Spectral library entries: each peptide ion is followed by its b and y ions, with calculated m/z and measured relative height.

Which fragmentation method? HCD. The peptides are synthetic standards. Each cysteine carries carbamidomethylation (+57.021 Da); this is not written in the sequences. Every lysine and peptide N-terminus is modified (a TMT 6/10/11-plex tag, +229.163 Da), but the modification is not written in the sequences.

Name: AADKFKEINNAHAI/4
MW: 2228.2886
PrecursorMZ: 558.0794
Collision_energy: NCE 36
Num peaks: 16
132.102 3 y1
203.139 5 y2
340.198 6 y3
422.768 2 b4^2
450.290 4 b6^3
487.271 4 b3
493.304 11 b7^3
496.302 4 b5^2
530.999 7 b8^3
569.013 22 b9^3
607.028 79 b10^3
630.707 100 b11^3
676.393 4 b12^3
853.016 1 b9^2
910.038 1 b10^2
945.556 2 b11^2

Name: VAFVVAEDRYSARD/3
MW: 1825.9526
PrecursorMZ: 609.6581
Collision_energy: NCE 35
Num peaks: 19
134.045 13 y1
329.239 26 b1
361.183 7 y3
384.193 78 y6^2
400.276 28 b2
441.707 75 y7^2
448.215 11 y4
547.344 74 b3
608.848 13 b9^2
611.278 25 y5
646.413 100 b4
733.896 9 b11^2
745.481 31 b5
749.868 37 y13^2
767.379 10 y6
769.414 21 b12^2
816.518 19 b6
945.561 19 b7
1060.588 24 b8

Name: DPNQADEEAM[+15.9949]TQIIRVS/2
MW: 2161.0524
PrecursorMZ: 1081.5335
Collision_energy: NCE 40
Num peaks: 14
345.197 100 b1
361.219 4 y3
442.250 4 b2
474.303 5 y4
556.293 9 b3
587.388 4 y5
684.351 11 b4
715.446 16 y6
755.389 9 b5
816.494 6 y7
870.415 16 b6
999.458 8 b7
1128.501 7 b8
1199.538 6 b9

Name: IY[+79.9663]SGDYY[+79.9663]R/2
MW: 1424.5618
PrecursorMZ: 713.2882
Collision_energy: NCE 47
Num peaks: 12
175.119 100 y1
343.254 46 b1
418.149 14 y2
581.212 56 y3
586.284 12 b2
673.316 13 b3
696.239 4 y4
730.337 7 b4
753.260 4 y5
840.292 6 y6
845.364 34 b5
1008.428 1 b6

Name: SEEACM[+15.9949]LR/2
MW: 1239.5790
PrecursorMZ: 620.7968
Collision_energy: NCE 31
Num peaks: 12
175.119 63 y1
288.203 7 y2
317.202 21 b1
446.245 36 b2
575.287 100 b3
646.325 32 b4
666.306 25 y5
795.349 10 y6
806.355 57 b5
924.391 10 y7
953.391 54 b6
1066.475 29 b7

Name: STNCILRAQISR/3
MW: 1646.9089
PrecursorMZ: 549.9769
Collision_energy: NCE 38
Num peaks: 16
175.119 100 y1
262.151 9 y2
375.235 9 y3
418.250 9 b2
503.294 18 y4
532.293 55 b3
537.800 18 b7^2
573.319 18 b8^2
574.331 55 y5
615.840 9 y10^2
637.348 82 b9^2
666.364 18 y11^2
692.323 55 b4
693.890 18 b10^2
737.406 36 b11^2
805.408 27 b5